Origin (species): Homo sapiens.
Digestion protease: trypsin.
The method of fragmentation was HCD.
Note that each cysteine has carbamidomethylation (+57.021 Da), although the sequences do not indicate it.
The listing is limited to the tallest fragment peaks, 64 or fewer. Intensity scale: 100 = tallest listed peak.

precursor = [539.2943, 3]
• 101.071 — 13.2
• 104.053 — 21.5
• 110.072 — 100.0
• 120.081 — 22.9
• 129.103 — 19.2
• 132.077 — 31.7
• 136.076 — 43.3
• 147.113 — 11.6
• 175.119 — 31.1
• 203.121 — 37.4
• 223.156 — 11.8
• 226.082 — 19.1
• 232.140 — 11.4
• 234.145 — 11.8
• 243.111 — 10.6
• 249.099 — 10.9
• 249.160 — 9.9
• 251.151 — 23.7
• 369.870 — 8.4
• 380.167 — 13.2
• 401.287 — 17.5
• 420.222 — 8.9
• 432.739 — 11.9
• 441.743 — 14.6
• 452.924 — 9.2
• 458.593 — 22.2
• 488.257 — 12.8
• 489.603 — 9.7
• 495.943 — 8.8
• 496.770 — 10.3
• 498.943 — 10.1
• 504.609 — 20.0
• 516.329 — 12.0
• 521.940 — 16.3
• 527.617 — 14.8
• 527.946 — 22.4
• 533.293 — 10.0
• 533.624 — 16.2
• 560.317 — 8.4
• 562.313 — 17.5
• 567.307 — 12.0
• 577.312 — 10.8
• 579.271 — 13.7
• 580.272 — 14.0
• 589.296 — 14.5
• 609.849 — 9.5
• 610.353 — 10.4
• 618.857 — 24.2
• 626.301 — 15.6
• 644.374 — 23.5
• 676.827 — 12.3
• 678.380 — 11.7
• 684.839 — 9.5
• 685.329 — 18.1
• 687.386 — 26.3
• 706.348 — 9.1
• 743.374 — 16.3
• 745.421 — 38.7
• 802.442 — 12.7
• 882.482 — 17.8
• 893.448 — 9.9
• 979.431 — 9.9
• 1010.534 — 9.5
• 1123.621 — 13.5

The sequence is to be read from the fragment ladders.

Converting the precursor at m/z 539.2943 (3+) to neutral mass gives 1614.861 Da.

Starting from water plus a proton (19.018), the y series reads from the C-terminus:
y1 175.119: +156.101 = R
y3 401.287: +226.168 = tentatively L/I + L/I
y5 644.374: +243.087 = maybe D + Q, or E + N, or G + W; order not shown
y6 745.421: +101.047 = T
y7 882.482: +137.061 = H
y8 1010.534: +128.052 = Q
y9 1123.621: +113.087 = L/I
Last y ion to whole peptide (MH+): 492.25 = a gap of unknown composition

b ladder (N-terminus first), start = proton (1.007):
b2 243.111: +242.104 = maybe N + Q; order not shown
b3 380.167: +137.056 = H

b 380.167 plus y 1123.621 differs from the neutral mass plus two protons by 113.09 = L/I

From these steps alone: (242.104 Da)HLLQHT(243.087 Da)(226.168 Da)R. Read L as L or I.

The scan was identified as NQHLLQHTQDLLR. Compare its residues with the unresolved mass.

242.104: NQ, 242.102 by calculation
243.087: QD, 243.086 by calculation
226.168: LL, 226.168 by calculation
Its calculated mass is 1614.859 Da, and the precursor gives 1614.861.

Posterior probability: 99%
Interpreted peaks: 175.119: y1 | 401.287: y3 | 644.374: y5 | 745.421: y6 | 882.482: y7 | 441.743: y7++ | 1010.534: y8 | 1123.621: y9 | 562.313: y9++ | 618.857: y10++ | 687.386: y11++ | 458.593: y11+++ | 243.111: b2 | 380.167: b3 | 432.739: y7-H2O++ | 496.770: y8-H2O++ | 609.849: y10-H2O++ | 678.380: y11-H2O++ | 226.082: b2-NH3 | 533.293: precursor-H2O+++ | 533.624: precursor-NH3+++ | 223.156: internal HL-CO | 251.151: internal HL | 101.071: Q immonium | 110.072: H immonium | 610.353: y10-H2O++ isotope